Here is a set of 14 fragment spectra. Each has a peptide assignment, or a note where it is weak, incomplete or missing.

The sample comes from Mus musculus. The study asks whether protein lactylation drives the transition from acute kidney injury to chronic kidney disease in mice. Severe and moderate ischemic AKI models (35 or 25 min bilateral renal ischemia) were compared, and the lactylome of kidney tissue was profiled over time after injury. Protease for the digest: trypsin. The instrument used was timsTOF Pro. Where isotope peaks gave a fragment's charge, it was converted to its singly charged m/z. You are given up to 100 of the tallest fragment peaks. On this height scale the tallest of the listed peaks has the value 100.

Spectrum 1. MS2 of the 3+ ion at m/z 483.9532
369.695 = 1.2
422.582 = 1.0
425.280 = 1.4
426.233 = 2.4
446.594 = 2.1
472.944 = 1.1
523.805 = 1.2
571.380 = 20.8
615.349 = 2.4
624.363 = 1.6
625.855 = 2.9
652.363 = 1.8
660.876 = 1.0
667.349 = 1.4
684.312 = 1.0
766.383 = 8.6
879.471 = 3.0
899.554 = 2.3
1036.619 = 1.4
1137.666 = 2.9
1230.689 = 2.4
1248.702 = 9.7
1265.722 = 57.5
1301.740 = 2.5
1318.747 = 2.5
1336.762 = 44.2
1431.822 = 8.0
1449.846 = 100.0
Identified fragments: 571.380 = y4; 899.554 = y7; 1036.619 = y8; 1137.666 = y9; 1265.722 = y10; 422.582 = y10^3; 1336.762 = y11; 766.383 = b7; 879.471 = b8; 652.363 = b11^2; 1248.702 = y10-17; 624.363 = y10-18^2; 1318.747 = y11-18; 1449.846 = precursor; 425.280 = internal IPK(+86.04); 426.233 = internal TNIP
First choice: LAQTHTNIPK(+86.04)LK - 85% or anything else - 15%
Monoisotopic mass: 1448.8351 Da

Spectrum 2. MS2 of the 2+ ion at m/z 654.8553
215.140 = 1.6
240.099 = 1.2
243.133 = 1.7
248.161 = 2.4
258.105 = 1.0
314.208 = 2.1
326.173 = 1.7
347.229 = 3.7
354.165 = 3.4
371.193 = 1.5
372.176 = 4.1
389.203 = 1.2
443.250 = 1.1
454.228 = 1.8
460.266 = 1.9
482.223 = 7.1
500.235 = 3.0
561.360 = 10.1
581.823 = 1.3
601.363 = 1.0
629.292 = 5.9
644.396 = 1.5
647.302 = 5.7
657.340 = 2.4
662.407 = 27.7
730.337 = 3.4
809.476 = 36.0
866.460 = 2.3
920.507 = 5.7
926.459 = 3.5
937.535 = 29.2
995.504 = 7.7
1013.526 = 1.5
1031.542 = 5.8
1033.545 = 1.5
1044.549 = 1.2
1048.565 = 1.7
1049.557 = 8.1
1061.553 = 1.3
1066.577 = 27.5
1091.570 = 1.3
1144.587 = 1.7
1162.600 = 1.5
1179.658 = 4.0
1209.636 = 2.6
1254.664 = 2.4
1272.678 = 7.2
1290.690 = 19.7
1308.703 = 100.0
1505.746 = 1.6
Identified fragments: 248.161 = y2; 347.229 = y3; 561.360 = y4; 662.407 = y5; 809.476 = y6; 937.535 = y7; 1066.577 = y8; 1179.658 = y9; 243.133 = b2; 372.176 = b3; 500.235 = b4; 647.302 = b5; 1061.553 = b8; 1162.600 = b9; 644.396 = y5-18; 920.507 = y7-17; 460.266 = y7-18^2; 1048.565 = y8-18; 1049.557 = y8-17; 581.823 = y9-17^2; 354.165 = b3-18; 482.223 = b4-18; 629.292 = b5-18; 730.337 = b6-18; 1144.587 = b9-18; 215.140 = a2; 1308.703 = precursor; 314.208 = internal K(+86.04)V; 371.193 = internal LEQ
First choice: ELEQFTK(+86.04)VTK - 90%
Monoisotopic mass: 1307.6973 Da

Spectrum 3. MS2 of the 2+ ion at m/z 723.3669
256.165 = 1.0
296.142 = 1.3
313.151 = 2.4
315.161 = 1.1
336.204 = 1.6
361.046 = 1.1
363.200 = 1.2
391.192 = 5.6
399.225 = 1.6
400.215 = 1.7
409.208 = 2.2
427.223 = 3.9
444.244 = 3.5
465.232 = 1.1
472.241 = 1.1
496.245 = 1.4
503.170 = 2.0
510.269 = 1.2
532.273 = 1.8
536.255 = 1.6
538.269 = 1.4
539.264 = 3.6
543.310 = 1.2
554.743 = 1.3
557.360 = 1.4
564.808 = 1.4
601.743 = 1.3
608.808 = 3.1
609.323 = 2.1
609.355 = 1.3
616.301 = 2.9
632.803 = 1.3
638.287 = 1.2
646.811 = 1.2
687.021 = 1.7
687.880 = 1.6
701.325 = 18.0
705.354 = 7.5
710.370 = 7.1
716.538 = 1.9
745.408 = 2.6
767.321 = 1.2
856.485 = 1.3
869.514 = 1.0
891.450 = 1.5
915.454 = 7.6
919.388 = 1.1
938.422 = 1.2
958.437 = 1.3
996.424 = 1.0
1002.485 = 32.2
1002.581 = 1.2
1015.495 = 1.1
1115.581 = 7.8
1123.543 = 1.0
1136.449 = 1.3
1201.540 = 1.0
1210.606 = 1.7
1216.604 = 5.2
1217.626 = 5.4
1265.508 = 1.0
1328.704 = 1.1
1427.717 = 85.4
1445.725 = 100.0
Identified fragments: 391.192 = y3; 701.325 = y5; 915.454 = y6; 1002.485 = y7; 1115.581 = y8; 1216.604 = y9; 608.808 = y9^2; 444.244 = b4; 745.408 = b6; 313.151 = b3-18; 427.223 = b4-17; 891.450 = b7-17; 1445.725 = precursor; 465.232 = internal SK(+86.04)Y
First choice: QTTISK(+86.04)YFSER - 90%
Monoisotopic mass: 1444.7198 Da

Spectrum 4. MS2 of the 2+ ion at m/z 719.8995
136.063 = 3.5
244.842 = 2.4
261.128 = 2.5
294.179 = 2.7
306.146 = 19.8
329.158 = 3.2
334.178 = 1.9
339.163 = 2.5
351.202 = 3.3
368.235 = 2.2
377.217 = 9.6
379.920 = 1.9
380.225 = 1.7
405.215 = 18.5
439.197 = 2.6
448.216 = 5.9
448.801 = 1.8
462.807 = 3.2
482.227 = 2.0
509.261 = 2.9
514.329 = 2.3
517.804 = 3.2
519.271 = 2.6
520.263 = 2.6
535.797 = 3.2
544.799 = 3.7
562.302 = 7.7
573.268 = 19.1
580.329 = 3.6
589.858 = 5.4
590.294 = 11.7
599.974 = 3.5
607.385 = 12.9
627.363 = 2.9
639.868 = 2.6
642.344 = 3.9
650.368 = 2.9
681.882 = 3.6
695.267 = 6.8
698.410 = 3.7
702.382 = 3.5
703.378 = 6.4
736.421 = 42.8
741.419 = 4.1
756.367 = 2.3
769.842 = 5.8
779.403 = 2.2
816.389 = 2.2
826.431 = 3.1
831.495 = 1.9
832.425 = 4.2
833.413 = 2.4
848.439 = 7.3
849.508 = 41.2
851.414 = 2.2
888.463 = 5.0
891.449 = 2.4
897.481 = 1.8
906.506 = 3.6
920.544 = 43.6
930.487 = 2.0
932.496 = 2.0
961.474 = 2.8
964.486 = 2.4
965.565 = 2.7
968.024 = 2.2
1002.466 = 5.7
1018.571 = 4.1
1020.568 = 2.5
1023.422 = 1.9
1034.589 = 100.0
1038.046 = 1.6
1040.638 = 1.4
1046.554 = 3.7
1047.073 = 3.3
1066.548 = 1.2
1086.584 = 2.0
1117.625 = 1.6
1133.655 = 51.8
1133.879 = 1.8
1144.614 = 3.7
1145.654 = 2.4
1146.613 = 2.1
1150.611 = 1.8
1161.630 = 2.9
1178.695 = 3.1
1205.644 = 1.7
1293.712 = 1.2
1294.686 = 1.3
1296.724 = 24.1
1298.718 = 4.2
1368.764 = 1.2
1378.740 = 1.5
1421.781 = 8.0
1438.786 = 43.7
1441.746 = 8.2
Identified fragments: 380.225 = y2; 607.385 = y4; 736.421 = y5; 849.508 = y6; 920.544 = y7; 1034.589 = y8; 517.804 = y8^2; 1133.655 = y9; 1296.724 = y10; 306.146 = b3; 405.215 = b4; 590.294 = b6; 703.378 = b7; 832.425 = b8; 831.495 = y6-18; 639.868 = y10-18^2; 573.268 = b6-17; 377.217 = a4; 562.302 = a6; 334.178 = internal AYV
First choice: AAYVNAIEKVFK(+86.04) - 50% or AAYVNAIEK(+86.04)VFK - 40%
These differ only in where the modification sits.

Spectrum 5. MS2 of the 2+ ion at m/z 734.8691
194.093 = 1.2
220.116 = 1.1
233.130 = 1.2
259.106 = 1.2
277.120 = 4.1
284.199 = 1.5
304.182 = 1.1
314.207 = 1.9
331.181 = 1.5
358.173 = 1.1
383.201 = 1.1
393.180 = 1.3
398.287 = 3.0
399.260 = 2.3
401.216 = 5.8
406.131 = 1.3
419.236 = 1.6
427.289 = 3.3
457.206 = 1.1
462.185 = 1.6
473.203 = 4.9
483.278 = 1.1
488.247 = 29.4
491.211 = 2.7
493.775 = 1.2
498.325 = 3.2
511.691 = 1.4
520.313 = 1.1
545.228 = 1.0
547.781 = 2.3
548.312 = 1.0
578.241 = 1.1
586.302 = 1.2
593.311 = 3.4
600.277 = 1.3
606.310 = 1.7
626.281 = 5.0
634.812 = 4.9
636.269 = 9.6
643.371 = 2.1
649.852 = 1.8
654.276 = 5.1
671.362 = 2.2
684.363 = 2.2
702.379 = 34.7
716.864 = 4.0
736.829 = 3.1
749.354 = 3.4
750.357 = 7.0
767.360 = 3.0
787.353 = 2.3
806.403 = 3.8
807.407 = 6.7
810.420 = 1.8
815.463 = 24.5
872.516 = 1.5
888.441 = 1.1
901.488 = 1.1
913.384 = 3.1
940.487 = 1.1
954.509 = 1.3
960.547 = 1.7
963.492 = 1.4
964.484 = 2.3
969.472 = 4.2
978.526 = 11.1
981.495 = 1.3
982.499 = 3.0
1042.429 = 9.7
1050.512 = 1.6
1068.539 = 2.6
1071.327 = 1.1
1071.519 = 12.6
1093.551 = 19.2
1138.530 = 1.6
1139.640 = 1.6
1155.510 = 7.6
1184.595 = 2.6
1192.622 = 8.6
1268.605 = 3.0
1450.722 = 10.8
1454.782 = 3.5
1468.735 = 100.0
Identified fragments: 401.216 = y3; 488.247 = y4; 702.379 = y5; 815.463 = y6; 978.526 = y7; 1093.551 = y8; 1192.622 = y9; 277.120 = b2; 491.211 = b4; 654.276 = b5; 767.360 = b6; 981.495 = b7; 1068.539 = b8; 383.201 = y3-18; 684.363 = y5-18; 259.106 = b2-18; 358.173 = b3-18; 473.203 = b4-18; 636.269 = b5-18; 749.354 = b6-18; 963.492 = b7-18; 1050.512 = b8-18; 626.281 = a5; 1468.735 = precursor; 606.310 = internal DYLK(+86.04)
First choice: EFVDYLK(+86.04)SPER - 90%
Monoisotopic mass: 1467.7246 Da

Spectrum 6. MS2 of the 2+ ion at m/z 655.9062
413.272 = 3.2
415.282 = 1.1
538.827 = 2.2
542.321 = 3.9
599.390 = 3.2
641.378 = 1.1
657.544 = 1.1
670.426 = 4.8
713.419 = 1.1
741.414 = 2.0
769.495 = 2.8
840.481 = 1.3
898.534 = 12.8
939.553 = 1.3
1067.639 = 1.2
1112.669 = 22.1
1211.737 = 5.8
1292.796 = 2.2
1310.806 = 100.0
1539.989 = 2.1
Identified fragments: 599.390 = y5; 670.426 = y6; 769.495 = y7; 898.534 = y8; 1112.669 = y9; 1211.737 = y10; 413.272 = b3; 542.321 = b4; 641.378 = b5; 939.553 = b8; 1067.639 = b9; 1310.806 = precursor
First choice: VVK(+86.04)EVANLKPK - 90%
Monoisotopic mass: 1309.7969 Da

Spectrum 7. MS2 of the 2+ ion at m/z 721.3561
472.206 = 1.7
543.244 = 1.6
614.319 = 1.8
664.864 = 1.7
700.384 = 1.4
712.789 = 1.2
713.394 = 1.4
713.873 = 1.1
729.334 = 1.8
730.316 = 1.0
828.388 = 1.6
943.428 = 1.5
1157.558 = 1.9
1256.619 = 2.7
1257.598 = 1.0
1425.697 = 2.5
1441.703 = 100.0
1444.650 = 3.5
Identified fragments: 472.206 = y3; 543.244 = y4; 729.334 = y5; 828.388 = y6; 943.428 = y7; 1157.558 = y8; 1256.619 = y9; 614.319 = b5; 713.394 = b6; 1441.703 = precursor
First choice: GQVK(+86.04)DVWAHC(+57.02)R - 40% or anything else - 60%

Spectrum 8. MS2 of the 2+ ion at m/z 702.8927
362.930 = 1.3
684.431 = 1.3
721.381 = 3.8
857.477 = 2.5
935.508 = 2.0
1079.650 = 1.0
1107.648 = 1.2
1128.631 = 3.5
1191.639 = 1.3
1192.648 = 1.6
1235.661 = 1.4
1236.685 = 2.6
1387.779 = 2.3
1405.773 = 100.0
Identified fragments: 857.477 = y7; 1128.631 = y9
First choice: LYGK(+86.04)SLYSFIK - 35% or anything else - 65%

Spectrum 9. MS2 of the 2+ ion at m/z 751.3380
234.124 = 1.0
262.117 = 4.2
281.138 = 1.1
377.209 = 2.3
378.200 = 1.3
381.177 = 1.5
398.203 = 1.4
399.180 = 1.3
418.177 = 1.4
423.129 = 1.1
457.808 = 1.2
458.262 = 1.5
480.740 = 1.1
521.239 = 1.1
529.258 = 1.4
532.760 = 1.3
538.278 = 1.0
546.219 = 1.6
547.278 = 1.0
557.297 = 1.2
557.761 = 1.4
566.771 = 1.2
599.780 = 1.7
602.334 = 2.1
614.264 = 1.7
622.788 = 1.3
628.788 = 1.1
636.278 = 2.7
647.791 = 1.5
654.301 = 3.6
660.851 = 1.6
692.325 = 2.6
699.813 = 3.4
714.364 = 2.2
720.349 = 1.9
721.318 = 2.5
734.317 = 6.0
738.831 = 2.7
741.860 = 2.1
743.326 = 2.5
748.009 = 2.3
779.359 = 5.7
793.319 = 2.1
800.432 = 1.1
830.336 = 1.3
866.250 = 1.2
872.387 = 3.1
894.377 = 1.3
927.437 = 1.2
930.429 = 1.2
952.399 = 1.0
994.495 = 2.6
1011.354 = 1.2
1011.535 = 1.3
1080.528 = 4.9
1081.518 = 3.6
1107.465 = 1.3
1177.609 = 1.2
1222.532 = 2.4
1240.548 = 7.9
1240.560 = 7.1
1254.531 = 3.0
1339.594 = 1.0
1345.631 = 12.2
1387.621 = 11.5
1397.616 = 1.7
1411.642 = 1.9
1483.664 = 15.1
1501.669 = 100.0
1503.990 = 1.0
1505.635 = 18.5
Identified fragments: 377.209 = y3; 692.325 = y5; 779.359 = y6; 1080.528 = y8; 1240.548 = y9; 1387.621 = y10; 262.117 = b2; 1254.531 = b9; 381.177 = y6-18^2; 1222.532 = y9-18; 793.319 = b6-17; 1107.465 = b8-18; 234.124 = a2; 1501.669 = precursor
First choice: NFC(+57.02)SK(+86.04)SWEETK - 90%
Monoisotopic mass: 1500.6555 Da

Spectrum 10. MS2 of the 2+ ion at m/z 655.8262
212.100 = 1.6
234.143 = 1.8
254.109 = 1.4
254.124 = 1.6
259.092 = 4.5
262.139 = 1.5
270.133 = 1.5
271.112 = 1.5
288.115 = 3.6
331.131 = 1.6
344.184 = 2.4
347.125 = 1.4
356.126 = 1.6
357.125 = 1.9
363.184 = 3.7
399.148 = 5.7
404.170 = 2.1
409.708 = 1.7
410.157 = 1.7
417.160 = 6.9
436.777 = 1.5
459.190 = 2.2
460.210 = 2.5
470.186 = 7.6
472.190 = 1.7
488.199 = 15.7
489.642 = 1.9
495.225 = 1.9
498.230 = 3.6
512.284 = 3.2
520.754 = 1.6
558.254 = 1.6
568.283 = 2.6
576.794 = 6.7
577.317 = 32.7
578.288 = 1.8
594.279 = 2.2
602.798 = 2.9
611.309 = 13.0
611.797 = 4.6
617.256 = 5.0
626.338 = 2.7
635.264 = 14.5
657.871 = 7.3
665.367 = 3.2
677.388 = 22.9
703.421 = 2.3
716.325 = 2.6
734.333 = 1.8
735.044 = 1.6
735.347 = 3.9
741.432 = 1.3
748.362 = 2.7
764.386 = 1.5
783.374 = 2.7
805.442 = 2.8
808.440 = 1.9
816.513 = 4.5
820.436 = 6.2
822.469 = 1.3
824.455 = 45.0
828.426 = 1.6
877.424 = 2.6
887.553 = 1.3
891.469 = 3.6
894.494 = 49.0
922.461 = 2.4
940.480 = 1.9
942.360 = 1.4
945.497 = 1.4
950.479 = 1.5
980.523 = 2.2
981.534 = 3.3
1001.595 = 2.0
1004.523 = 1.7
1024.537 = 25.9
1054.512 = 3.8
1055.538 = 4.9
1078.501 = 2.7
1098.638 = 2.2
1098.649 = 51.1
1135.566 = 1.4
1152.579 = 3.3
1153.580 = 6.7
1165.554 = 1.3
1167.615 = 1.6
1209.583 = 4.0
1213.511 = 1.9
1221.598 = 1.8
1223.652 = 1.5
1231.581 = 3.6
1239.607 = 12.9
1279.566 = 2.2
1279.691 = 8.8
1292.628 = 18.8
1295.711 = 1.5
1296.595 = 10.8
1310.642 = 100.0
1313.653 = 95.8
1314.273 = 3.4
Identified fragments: 234.143 = y2; 363.184 = y3; 577.317 = y4; 894.494 = y7; 1152.579 = y9; 576.794 = y9^2; 1239.607 = y10; 288.115 = b3; 417.160 = b4; 488.199 = b5; 635.264 = b6; 734.333 = b7; 805.442 = y6-18; 1135.566 = y9-17; 568.283 = y9-17^2; 1221.598 = y10-18; 611.309 = y10-18^2; 611.797 = y10-17^2; 399.148 = b4-18; 470.186 = b5-18; 617.256 = b6-18; 716.325 = b7-18; 1310.642 = precursor
First choice: ASEEAFVK(+86.04)ESK - 75% or ASEEAFVKESK(+86.04) - 15%
These differ only in where the modification sits.

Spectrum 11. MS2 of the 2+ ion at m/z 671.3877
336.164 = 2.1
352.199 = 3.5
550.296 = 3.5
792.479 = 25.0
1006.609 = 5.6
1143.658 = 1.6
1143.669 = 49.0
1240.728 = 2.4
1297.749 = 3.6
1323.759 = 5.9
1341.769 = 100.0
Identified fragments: 792.479 = y6; 1006.609 = y7; 1143.669 = y8; 1240.728 = y9; 336.164 = b3; 550.296 = b4; 1341.769 = precursor; 352.199 = internal HK(+86.04)
First choice: TPHK(+86.04)PFLLFR - 40% or anything else - 60%

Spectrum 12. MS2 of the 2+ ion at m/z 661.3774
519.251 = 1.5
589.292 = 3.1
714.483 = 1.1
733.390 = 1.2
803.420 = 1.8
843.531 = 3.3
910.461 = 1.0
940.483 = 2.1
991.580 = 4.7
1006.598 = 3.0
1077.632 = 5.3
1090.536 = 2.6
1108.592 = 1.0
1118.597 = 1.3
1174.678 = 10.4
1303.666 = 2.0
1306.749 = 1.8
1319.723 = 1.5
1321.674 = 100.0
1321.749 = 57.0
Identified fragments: 714.483 = y5; 843.531 = y6; 1006.598 = y7; 1077.632 = y8; 1174.678 = y9; 1321.749 = precursor
First choice: FPAYEK(+86.04)VLLR - 40% or anything else - 60%

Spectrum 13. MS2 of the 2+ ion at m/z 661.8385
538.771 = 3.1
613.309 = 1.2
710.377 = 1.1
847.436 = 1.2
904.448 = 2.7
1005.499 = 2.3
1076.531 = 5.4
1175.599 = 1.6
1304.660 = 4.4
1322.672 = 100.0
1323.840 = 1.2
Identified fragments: 710.377 = y5; 847.436 = y6; 904.448 = y7; 1005.499 = y8; 1076.531 = y9; 538.771 = y9^2; 1175.599 = y10; 613.309 = b6; 1322.672 = precursor
First choice: FVATGHGK(+86.04)YEK - 35% or anything else - 65%

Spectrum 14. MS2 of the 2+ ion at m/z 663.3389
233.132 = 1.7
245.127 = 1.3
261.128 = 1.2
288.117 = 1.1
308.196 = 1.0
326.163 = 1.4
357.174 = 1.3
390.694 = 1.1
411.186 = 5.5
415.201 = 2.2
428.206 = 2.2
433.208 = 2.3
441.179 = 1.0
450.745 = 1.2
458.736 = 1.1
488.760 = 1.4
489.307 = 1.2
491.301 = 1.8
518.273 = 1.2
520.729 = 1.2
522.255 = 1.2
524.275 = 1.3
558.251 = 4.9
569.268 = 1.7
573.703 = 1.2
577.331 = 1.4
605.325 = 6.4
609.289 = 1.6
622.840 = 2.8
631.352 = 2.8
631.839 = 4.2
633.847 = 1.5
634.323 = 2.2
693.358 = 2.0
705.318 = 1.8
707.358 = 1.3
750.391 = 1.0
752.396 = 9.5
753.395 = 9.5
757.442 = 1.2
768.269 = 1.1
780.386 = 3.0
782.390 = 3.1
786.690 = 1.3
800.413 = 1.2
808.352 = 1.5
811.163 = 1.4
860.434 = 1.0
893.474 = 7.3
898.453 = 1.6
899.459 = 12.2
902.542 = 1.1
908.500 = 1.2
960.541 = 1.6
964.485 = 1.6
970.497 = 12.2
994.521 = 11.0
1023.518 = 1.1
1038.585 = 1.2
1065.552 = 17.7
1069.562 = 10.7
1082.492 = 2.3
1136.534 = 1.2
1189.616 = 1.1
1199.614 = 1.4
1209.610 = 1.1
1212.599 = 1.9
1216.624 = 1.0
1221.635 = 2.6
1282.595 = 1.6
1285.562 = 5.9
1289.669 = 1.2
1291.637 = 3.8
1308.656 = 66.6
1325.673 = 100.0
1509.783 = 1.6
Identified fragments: 780.386 = y5; 390.694 = y5^2; 893.474 = y6; 994.521 = y7; 1065.552 = y8; 261.128 = b2; 433.208 = b4; 693.358 = b6; 488.760 = y7-18^2; 524.275 = y8-18^2; 415.201 = b4-18; 233.132 = a2; 1325.673 = precursor
First choice: M(+15.99)LATLFK(+86.04)DER - 40% or anything else - 60%